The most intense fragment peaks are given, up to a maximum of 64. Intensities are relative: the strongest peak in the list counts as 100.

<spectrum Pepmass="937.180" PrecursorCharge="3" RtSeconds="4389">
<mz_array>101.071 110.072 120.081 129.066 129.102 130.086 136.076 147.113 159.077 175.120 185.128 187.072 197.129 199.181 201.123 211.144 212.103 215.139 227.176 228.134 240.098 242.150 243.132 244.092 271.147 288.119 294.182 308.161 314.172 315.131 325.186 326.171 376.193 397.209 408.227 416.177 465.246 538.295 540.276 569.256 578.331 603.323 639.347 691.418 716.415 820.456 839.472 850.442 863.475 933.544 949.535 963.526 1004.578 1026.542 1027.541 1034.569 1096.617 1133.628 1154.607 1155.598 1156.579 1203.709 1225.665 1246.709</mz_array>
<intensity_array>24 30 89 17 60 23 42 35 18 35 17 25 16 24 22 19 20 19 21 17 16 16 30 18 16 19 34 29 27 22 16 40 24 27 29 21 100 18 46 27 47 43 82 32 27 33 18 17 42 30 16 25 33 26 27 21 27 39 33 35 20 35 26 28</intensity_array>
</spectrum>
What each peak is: 147.11 (y1 +K), 294.18 (y2 +F), 408.23 (y3 +N), 465.25 (y4 +G), 578.33 (y5 +L), 691.42 (y6 +L), 820.46 (y7 +E), 933.54 (y8 +L), 1004.58 (y9 +A), 1133.63 (y10 +E), 1246.71 (y11 +L), 540.28 (b5), 639.35 (b6 +V), 850.44 (b8 +PN), 963.53 (b9 +I), 1034.57 (b10 +A), 129.10 (y1-H2O), 130.09 (y1-NH3), 159.08 (internal-TG), 185.13 (internal-IA), 187.07 (internal-GE), 197.13 (internal-VP), 199.18 (internal-LL-CO), 212.10 (internal-PN), 215.14 (internal-TI), 227.18 (internal-LL), 228.13 (internal-NI), 242.15 (internal-QL), 288.12 (internal-TGE), 314.17 (internal-LEA), 315.13 (internal-GEQ), 325.19 (internal-PNI), 416.18 (internal-TGEQ), 101.07 (imm(Q)), 110.07 (imm(H)), 120.08 (imm(F))
Likeliest peptide: STTIHVPNIATGEQLLEALELLGNFK isolated at M+1 (90%)
Chemical formula: C126H206N32O40 | Calculated monoisotopic mass: 2807.5069 Da | Matched intensity: 60% | Protein match: Vesicle-fusing ATPase (NSF, P46459) | Position in protein: 662-687 | Neutral mass: 2808.518 Da (M+1 peak) | Order not shown by the fragments: S1-H5, P7-N8, T11-L15

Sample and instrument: organism=Homo sapiens. Sample details: material: ejaculated spermatozoa. Tandem mass spectra were obtained by HCD.